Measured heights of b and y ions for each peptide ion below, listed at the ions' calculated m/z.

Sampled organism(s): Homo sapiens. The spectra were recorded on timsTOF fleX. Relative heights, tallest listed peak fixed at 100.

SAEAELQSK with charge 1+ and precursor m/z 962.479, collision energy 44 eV
359.156 | 100 b4
362.203 | 61 y3
475.287 | 47 y4
601.283 | 47 b6
604.330 | 25 y5
675.367 | 86 y6
816.373 | 38 b8

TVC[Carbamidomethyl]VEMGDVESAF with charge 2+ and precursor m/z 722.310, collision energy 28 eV
237.123 | 41 y2
324.155 | 36 y3
361.154 | 73 b3
453.198 | 18 y4
460.222 | 56 b4
552.266 | 21 y5
589.265 | 63 b5
720.305 | 40 b6
724.315 | 100 y7
777.327 | 34 b7
855.355 | 55 y8
892.354 | 46 b8
984.398 | 31 y9
991.422 | 71 b9
1083.466 | 44 y10
1120.465 | 40 b10
1207.497 | 46 b11
1243.497 | 17 y11
1278.534 | 34 b12

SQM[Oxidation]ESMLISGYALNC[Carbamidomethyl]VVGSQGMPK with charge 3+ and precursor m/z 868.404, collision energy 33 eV
244.166 | 66 y2
375.206 | 42 y3
432.228 | 32 y4
560.286 | 59 y5
579.208 | 58 b5
588.779 | 48 y11(2+)
645.321 | 54 y12(2+)
647.318 | 31 y6
680.839 | 55 y13(2+)
704.340 | 52 y7
710.248 | 25 b6
762.371 | 41 y14(2+)
803.408 | 100 y8
823.332 | 48 b7
834.398 | 59 y16(2+)
902.476 | 69 y9
936.417 | 38 b8
947.482 | 71 y18(2+)
1023.449 | 34 b9
1062.507 | 24 y10
1080.470 | 52 b10
1121.039 | 21 y21(2+)
1176.550 | 73 y11
1289.634 | 42 y12
1314.570 | 38 b12

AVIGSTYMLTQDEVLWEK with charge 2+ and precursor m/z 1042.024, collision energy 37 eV
276.155 | 38 y2
428.250 | 59 b5
462.235 | 100 y3
529.298 | 56 b6
575.319 | 63 y4
692.361 | 49 b7
803.430 | 7 y6
823.402 | 72 b8
918.457 | 70 y7
936.486 | 43 b9
1037.534 | 7 b10
1046.515 | 18 y8
1147.563 | 31 y9
1165.592 | 45 b11
1260.647 | 15 y10
1409.662 | 24 b13
1655.799 | 23 y13

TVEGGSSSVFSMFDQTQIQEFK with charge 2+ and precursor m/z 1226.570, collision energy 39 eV
664.366 | 54 y5
804.373 | 40 b9
893.473 | 100 y7
1021.531 | 26 y8
1660.716 | 23 b16

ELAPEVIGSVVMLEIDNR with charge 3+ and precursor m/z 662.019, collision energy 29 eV
289.162 | 65 y2
646.315 | 22 y5
759.400 | 47 y6
871.461 | 100 y16(2+)
890.440 | 40 y7
896.472 | 9 b9

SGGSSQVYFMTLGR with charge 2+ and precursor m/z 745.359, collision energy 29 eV
202.082 | 72 b3
446.272 | 66 y4
504.205 | 82 b6
577.313 | 76 y5
603.273 | 100 b7
724.381 | 47 y6
766.337 | 85 b8
887.444 | 65 y7
913.405 | 22 b9
986.513 | 26 y8
1044.446 | 9 b10
1114.571 | 16 y9
1145.493 | 20 b11
1201.603 | 26 y10
1288.635 | 22 y11

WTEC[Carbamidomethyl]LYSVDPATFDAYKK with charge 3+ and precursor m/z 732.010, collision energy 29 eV
520.774 | 89 y9(2+)
577.208 | 51 b4
627.822 | 100 y11(2+)
690.292 | 47 b5
752.870 | 54 y13(2+)
771.404 | 36 y6
853.355 | 47 b6
872.451 | 21 y7
889.427 | 58 y15(2+)
940.387 | 50 b7
953.948 | 93 y16(2+)
1251.535 | 9 b10

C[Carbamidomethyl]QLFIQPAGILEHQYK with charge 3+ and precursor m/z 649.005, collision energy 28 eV
289.096 | 93 b2
465.756 | 56 y7(2+)
549.249 | 54 b4
578.311 | 100 y10(2+)
642.341 | 50 y11(2+)
662.333 | 27 b5
698.883 | 74 y12(2+)
704.336 | 59 y5
772.417 | 58 y13(2+)
790.392 | 61 b6
817.420 | 22 y6
818.419 | 48 b14(2+)
828.959 | 67 y14(2+)
987.526 | 31 y8
1058.563 | 22 y9
1155.616 | 37 y10